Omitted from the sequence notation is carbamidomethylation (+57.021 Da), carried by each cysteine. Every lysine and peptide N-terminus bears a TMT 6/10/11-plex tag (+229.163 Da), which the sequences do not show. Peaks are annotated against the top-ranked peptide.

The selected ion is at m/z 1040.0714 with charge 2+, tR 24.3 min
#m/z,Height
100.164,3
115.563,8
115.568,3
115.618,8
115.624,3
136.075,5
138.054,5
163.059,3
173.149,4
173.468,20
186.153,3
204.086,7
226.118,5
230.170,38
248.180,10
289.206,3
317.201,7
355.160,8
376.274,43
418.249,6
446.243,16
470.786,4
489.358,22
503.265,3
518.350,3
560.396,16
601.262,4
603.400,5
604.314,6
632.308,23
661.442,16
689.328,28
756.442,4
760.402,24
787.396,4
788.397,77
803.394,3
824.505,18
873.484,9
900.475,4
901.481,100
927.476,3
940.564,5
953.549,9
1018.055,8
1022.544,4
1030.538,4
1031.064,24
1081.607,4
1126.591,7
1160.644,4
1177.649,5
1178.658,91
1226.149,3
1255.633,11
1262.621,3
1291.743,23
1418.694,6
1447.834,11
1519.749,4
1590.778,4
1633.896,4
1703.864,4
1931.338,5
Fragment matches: Y immonium at 136.075, int PQ at 226.118, intact tag at 230.170, a1 at 289.206, b1 at 317.201, int PQE at 355.160, y1 at 376.274, a2 at 418.249, b2 at 446.243, y2 at 489.358, b3 at 503.265, y3 at 560.396, a4 at 604.314, b4 at 632.308, y4 at 661.442, b5 at 689.328, a6 at 760.402, b6 at 788.397, y5 at 824.505, a7 at 873.484, b7 at 901.481, y6 at 953.549, p-H2O++ at 1031.064, y7 at 1081.607, b9 at 1126.591, y8-H2O at 1160.644, y8 at 1178.658, b10 at 1255.633, y9 at 1291.743, b11 at 1418.694, y11 at 1447.834, b12 at 1519.749, b13 at 1590.778, y13 at 1633.896, b14 at 1703.864
Potential peptides:
- SEGEGVLPQEYTALK - 99%
Calculated monoisotopic mass: 2078.1301 Da
Explained intensity: 82%
Backbone bonds with an ion: 14 of 14
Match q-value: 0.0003
Protein: leucine--tRNA ligase (CTHT_0015400, G0S1Z5)
Position in protein: 285-299
Precursor neutral mass: 2078.128 Da
Residues whose order the peaks leave open: none

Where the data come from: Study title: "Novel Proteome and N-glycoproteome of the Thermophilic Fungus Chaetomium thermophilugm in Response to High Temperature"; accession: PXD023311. This sample is of Thermochaetoides thermophila origin. Sample conditions: strain: CGMCC 3.17990; material: mycelium; medium: CCM medium; time: 3 days growth; temperature: 30, 50 and 55 °C mixed in one TMT set; fraction: 11. Protein digestion was performed with trypsin. The fragmentation method was HCD, and the measurements were made on Q Exactive Plus.